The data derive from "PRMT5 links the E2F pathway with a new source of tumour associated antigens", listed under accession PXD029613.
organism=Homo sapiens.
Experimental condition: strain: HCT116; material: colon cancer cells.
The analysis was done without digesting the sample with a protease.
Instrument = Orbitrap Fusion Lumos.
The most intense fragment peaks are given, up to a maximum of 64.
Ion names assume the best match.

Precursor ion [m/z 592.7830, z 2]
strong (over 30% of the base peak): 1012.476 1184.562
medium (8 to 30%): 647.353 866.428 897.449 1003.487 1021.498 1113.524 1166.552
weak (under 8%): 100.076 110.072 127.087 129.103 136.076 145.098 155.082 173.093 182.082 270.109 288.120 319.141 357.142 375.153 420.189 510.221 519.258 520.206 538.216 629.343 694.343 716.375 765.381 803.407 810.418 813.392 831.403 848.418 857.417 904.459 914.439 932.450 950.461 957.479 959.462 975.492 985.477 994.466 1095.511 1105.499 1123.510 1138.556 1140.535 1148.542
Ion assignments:
182.082,y1 +Y
319.141,y2 +H
420.189,y3 +T
519.258,y4 +V
647.353,y5 +K
810.418,y6 +Y
897.449,y7 +S
1012.476,y8 +D
1113.524,y9 +T
173.093,b2 +AT
288.120,b3 +D
375.153,b4 +S
538.216,b5 +Y
765.381,b7 +KV
866.428,b8 +T
1003.487,b9 +H
629.343,y5-H2O
994.466,y8-H2O
1095.511,y9-H2O
155.082,b2-H2O
270.109,b3-H2O
357.142,b4-H2O
520.206,b5-H2O
848.418,b8-H2O
985.477,b9-H2O
145.098,a2
510.221,a5
975.492,a9
1184.562,precursor
110.072,imm H
136.076,imm Y
Leading candidate: ATDSYKVTHY [very strong, 99%]
Mods: none
Calculated monoisotopic mass: 1183.5510 Da
Error: +0.4 ppm
Matched intensity: 83%
Backbone bonds with an ion: 9 of 9
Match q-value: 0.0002
Protein match: Nicotinamide phosphoribosyltransferase (NAMPT, P43490)
Organism: Homo sapiens
Residues the ladder does not order: none